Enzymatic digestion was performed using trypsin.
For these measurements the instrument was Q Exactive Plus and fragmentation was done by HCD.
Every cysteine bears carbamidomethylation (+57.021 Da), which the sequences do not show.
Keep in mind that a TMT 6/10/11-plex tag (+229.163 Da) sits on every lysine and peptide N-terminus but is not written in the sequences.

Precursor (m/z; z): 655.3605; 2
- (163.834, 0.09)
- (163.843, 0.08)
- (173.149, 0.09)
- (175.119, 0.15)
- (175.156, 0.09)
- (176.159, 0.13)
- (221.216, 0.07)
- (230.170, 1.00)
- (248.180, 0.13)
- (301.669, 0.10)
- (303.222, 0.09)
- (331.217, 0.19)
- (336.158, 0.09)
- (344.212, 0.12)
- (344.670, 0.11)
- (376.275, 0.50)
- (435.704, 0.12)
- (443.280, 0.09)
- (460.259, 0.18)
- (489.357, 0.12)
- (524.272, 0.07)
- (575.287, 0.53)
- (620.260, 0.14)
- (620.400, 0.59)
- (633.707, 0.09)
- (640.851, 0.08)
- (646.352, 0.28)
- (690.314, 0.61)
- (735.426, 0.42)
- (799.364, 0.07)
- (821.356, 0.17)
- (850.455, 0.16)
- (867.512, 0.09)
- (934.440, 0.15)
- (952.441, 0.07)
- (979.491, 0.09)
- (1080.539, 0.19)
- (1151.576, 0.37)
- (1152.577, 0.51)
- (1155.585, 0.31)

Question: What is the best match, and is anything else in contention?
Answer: TEN(deam)DMLK
Match confidence: confident, 99%

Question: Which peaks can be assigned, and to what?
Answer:
376.275  y1
489.357  y2
620.400  y3
735.426  y4
850.455  y5
979.491  y6
331.217  b1
460.259  b2
575.287  b3
690.314  b4
821.356  b5
934.440  b6
303.222  a1
646.352  precursor-H2O++
230.170  tag ion